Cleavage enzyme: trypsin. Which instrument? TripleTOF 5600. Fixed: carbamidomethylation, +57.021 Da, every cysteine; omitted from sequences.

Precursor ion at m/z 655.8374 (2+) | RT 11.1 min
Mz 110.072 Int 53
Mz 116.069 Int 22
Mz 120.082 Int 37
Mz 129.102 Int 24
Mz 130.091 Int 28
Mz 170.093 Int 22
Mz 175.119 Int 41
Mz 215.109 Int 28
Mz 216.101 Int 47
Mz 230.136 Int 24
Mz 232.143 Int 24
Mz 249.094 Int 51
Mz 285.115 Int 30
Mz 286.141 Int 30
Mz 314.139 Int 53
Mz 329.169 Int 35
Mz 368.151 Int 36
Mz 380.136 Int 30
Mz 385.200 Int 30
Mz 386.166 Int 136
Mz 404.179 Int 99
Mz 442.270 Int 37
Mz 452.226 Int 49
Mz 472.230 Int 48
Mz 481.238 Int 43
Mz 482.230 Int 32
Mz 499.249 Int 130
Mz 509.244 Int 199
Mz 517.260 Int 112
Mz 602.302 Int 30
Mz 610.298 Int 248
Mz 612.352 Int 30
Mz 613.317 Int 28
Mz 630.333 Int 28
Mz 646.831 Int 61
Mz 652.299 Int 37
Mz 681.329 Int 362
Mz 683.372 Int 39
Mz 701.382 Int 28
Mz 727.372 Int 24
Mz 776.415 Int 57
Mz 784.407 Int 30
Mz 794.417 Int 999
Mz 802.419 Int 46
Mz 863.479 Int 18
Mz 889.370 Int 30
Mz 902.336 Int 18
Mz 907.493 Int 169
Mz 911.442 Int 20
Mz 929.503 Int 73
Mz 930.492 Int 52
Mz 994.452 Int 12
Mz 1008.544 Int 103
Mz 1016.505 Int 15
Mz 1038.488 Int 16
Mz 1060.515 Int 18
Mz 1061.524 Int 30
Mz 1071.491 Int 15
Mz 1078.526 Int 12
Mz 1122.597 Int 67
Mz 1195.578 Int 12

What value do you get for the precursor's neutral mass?
Result 1309.660 Da; calc: (m/z − 1.00728) × 2.

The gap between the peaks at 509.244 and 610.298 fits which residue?
A residue mass of 101.048, that of threonine (T), matches the observed gap of 101.054.

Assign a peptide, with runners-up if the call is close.
* STNTILATGGYGR	95%
* SSQTILATGGYGR	5%
Another sequence also explains some of the peaks.

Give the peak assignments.
m/z 175.119: y1
m/z 232.143: y2
m/z 452.226: y4
m/z 509.244: y5
m/z 610.298: y6
m/z 681.329: y7
m/z 794.417: y8
m/z 907.493: y9
m/z 1008.544: y10
m/z 1122.597: y11
m/z 404.179: b4
m/z 517.260: b5
m/z 630.333: b6
m/z 701.382: b7
m/z 802.419: b8
m/z 776.415: y8-H2O
m/z 285.115: b3-H2O
m/z 386.166: b4-H2O
m/z 499.249: b5-H2O
m/z 613.317: b6-NH3
m/z 683.372: b7-H2O
m/z 784.407: b8-H2O
m/z 1061.524: b11-H2O
m/z 646.831: prec-H2O++

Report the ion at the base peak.
m/z 794.417: y8, the last 8 residues (LATGGYGR), charge 1+.

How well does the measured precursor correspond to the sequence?
Since the calculated m/z is 655.8386, the error works out to -1.8 ppm.

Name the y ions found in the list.
y1, y2, y4, y5, y6, y7, y8, y9, y10 and y11.

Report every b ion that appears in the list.
b4, b5, b6, b7 and b8.